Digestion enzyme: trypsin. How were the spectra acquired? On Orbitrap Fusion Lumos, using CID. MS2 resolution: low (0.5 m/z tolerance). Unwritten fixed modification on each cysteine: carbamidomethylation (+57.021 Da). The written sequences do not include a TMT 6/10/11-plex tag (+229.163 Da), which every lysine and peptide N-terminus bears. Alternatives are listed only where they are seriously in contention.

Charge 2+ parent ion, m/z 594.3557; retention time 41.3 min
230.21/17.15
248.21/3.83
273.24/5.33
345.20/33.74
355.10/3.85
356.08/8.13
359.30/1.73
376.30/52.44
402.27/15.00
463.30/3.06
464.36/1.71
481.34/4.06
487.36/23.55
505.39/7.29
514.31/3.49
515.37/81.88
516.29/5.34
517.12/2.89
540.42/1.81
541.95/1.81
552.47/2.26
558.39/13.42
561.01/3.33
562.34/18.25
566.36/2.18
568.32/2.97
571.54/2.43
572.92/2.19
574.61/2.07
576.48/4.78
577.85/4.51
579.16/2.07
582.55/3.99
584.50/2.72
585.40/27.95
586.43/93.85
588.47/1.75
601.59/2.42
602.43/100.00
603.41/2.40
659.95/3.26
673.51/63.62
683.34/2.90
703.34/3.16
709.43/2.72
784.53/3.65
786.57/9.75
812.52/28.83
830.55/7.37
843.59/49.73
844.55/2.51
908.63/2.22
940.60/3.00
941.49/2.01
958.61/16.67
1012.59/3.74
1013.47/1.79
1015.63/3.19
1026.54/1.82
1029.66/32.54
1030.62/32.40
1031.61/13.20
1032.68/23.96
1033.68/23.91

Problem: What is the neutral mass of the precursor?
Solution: 1186.697 Da; that is (m/z − 1.00728) times 2.

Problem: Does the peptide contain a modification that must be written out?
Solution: Nope.

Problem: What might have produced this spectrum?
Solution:
* DGLAPEK (99%)

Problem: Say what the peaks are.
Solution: 376.30 [y1 +K] | 505.39 [y2 +E] | 602.43 [y3 +P] | 673.51 [y4 +A] | 786.57 [y5 +L] | 843.59 [y6 +G] | 345.20 [b1 +D] | 402.27 [b2 +G] | 515.37 [b3 +L] | 586.43 [b4 +A] | 683.34 [b5 +P] | 812.52 [b6 +E] | 359.30 [y1-NH3] | 584.50 [y3-H2O] | 568.32 [b4-H2O] | 558.39 [a4] | 784.53 [a6] | 487.36 [a3 or y2-H2O] | 516.29 [b3 M+1] | 603.41 [y3 M+1] | 844.55 [y6 M+1]